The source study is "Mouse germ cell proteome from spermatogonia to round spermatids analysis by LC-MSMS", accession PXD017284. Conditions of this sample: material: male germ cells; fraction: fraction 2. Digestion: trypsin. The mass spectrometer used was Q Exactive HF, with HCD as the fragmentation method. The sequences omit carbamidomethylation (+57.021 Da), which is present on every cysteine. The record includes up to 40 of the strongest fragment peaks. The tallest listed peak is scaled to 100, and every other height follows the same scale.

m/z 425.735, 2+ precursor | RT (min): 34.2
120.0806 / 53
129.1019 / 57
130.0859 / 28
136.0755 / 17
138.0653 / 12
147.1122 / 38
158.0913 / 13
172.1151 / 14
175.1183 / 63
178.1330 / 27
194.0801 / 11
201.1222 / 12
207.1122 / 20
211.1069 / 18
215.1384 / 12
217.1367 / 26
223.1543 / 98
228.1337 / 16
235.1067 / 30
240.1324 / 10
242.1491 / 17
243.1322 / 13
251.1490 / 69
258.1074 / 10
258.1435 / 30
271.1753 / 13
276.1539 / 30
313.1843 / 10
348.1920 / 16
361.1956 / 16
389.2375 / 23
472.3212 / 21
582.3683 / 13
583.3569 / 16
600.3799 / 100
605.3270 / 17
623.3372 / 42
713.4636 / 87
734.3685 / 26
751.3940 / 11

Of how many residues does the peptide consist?
Residue count: 7.

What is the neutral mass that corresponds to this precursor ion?
849.455 Da, calculated as (m/z − 1.00728) × 2.

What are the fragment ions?
y1 +K 147.1122
y2 +E 276.1539
y3 +L 389.2375
y5 +SF 623.3372
y6 +Q 751.3940
b2 +VQ 228.1337
y1-H2O 129.1019
y1-NH3 130.0859
y2-H2O 258.1435
y5-H2O 605.3270
y6-NH3 734.3685
b2-NH3 211.1069
int. SFL 348.1920
F immonium 120.0806

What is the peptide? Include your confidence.
VQSFLEK
How sure: 99%
Also possible: n/a

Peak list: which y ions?
y1, y2, y3, y5 and y6.